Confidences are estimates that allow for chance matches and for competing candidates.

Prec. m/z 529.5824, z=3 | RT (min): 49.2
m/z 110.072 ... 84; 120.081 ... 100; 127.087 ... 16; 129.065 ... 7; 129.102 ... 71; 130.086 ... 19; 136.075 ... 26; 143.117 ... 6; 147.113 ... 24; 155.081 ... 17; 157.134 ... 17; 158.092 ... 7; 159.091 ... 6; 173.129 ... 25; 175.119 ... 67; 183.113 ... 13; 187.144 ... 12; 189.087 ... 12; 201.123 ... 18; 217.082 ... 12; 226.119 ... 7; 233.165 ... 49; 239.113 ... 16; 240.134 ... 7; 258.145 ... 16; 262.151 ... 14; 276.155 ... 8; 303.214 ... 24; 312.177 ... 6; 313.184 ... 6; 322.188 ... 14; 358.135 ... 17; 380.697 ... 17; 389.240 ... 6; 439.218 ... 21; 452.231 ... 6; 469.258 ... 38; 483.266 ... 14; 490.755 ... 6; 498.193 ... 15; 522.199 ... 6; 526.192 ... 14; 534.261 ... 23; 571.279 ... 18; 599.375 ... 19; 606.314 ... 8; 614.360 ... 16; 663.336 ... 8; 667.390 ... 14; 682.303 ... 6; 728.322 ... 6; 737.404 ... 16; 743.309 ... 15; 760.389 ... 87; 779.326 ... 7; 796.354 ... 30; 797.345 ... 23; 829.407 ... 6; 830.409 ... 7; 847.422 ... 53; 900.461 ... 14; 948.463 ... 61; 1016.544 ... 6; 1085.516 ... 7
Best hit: LSDGEHTSPGHFFR (secure, 99%)
Modified residues: none | Monoisotopic mass: 1585.7274 Da | Share of listed intensity explained: 53% | Cleavages seen: 9 of 13 | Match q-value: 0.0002 | Species: Homo sapiens
Identified fragments: {"immonium H": 110.072, "immonium F": 120.081, "internal PG-CO": 127.087, "internal PG": 155.081, "y1-NH3": 158.092, "a2": 173.129, "y1": 175.119, "b2-H2O": 183.113, "internal TS": 189.087, "b2": 201.123, "internal HT": 239.113, "y2": 322.188, "y6^2+": 380.697, "y3-NH3": 452.231, "y3": 469.258, "y9-H2O^2+": 534.261, "y4": 606.314, "y5": 663.336, "y13-H2O^2+": 728.322, "y6": 760.389, "y7-H2O": 829.407, "y7": 847.422, "y8": 948.463}

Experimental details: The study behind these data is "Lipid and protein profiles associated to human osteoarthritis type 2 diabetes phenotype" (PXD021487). Sample origin: Homo sapiens. Digestion of the proteins employed trypsin. Fragmentation was carried out by HCD, with Q Exactive as the instrument.